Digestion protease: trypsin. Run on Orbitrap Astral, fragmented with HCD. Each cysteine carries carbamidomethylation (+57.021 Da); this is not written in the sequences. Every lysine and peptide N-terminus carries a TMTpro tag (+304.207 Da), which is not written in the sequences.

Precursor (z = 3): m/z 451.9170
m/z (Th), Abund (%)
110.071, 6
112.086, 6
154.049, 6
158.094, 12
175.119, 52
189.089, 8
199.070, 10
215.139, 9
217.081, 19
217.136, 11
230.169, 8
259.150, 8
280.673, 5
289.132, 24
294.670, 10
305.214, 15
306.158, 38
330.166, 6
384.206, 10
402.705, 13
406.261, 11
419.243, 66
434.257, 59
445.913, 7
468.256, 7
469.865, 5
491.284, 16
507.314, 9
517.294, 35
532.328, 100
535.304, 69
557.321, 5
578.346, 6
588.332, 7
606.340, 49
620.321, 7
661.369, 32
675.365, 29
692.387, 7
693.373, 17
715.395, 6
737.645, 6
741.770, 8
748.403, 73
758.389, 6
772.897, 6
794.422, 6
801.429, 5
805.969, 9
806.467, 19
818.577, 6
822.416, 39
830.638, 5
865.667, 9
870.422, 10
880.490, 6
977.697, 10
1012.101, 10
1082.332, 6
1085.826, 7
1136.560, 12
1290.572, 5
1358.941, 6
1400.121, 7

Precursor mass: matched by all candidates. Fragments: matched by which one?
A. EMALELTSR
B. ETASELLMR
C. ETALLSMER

B
Tally of matched b and y ions: 2 for A, 11 for B and 5 for C.

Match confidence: 0.99
Fragment assignments: 112.086 = R-NH3 immonium | 158.094 = y_1-NH3 | 175.119 = y_1 | 189.089 = internal SE-CO | 199.070 = internal SE-H2O | 217.081 = internal SE | 289.132 = y_2-NH3 | 305.214 = intact tag | 306.158 = y_2 | 330.166 = internal SEL | 406.261 = a_1 | 419.243 = y_3 | 434.257 = b_1 | 445.913 = p-H2O+++ | 507.314 = a_2 | 517.294 = b_2-H2O | 532.328 = y_4 | 535.304 = b_2 | 578.346 = a_3 | 588.332 = b_3-H2O | 606.340 = b_3 | 661.369 = y_5 | 675.365 = b_4-H2O | 693.373 = b_4 | 748.403 = y_6 | 794.422 = a_5 | 801.429 = y_7-H2O | 822.416 = b_5